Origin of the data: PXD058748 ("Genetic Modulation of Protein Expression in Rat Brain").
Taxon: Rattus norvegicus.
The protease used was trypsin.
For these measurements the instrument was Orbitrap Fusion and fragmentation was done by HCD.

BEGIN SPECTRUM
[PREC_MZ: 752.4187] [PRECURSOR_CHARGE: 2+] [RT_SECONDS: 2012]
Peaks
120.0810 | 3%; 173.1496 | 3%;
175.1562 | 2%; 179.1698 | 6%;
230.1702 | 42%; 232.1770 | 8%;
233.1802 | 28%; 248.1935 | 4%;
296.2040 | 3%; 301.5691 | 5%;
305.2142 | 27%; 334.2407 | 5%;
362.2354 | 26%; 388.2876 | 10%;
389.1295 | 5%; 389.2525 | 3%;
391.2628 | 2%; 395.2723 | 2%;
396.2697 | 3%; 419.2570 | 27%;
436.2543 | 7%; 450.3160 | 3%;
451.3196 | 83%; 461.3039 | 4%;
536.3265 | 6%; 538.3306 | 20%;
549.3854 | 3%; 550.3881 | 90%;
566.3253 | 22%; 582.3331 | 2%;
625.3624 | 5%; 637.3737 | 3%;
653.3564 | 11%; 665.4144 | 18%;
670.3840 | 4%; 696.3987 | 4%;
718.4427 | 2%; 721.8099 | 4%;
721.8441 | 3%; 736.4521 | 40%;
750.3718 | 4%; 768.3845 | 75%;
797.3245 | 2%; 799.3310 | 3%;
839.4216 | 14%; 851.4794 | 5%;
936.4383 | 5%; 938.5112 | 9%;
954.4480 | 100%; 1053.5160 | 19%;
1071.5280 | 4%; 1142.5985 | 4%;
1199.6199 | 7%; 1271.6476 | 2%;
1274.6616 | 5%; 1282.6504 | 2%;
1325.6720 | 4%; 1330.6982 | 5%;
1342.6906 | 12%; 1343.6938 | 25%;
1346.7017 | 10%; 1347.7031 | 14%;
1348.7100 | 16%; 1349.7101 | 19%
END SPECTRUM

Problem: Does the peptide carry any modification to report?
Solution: Yes. To report: a TMTpro tag on the N-terminus and a TMTpro tag on K9.

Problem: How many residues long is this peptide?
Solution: A total of 9 residues.

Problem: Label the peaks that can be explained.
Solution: y1 +K(tmtpro) at 451.3196 | y2 +V at 550.3881 | y3 +D at 665.4144 | y4 +A at 736.4521 | y5 +D at 851.4794 | y6 +S at 938.5112 | y8 +GF at 1142.5985 | b1 +(tmtpro)-G at 362.2354 | b2 +G at 419.2570 | b3 +F at 566.3253 | b4 +S at 653.3564 | b5 +D at 768.3845 | b6 +A at 839.4216 | b7 +D at 954.4480 | b8 +V at 1053.5160 | y4-H2O at 718.4427 | b5-H2O at 750.3718 | b7-H2O at 936.4383 | a1 at 334.2407 | a2 at 391.2628 | a3 at 538.3306 | a4 at 625.3624 | int(SDAD) at 389.1295 | immonium F at 120.0810 | cleaved tag at 305.2142

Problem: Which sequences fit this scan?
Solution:
  (tmtpro)-GGFSDADVK(tmtpro)	99%

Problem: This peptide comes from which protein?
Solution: Thyroid hormone receptor-associated protein 3 (Thrap3, Q5M7V8), residues 376 to 384; the same sequence is also encoded elsewhere (other genes: 1).

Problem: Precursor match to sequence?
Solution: That is an error of +0.2 ppm, since the calculated m/z is 752.4186.

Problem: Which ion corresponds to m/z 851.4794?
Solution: m/z: 851.4794 | Ion: y5 | Description: the last 5 residues (DADVK), charge 1+